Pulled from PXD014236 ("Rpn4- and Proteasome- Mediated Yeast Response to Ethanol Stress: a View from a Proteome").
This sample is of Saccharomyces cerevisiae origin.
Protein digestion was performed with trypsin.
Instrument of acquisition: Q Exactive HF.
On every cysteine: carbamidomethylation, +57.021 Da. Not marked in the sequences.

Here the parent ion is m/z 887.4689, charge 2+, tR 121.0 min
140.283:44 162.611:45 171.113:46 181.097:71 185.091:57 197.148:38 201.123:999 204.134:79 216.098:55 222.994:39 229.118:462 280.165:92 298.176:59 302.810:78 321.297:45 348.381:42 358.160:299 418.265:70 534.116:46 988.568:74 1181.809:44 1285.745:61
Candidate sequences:
1) DIEMPTVSQLLETLGK (highly likely, 90%)
Mods: none
Elemental formula: C77H132N18O27S
Monoisotopic mass: 1772.9230 Da
Source protein: Eukaryotic initiation factor 4F subunit p130 (TIF4632, P39936)
Position in protein: 376-391
Cleavage: one end was not made by the enzyme
Fragment annotation:
internal-LG	171.113
a2+	201.123
y2+	204.134
internal-SQ	216.098
b2+	229.118
internal-PTV-H2O	280.165
internal-PTV	298.176
b3+	358.160
y4+	418.265
y9+	988.568
y12+	1285.745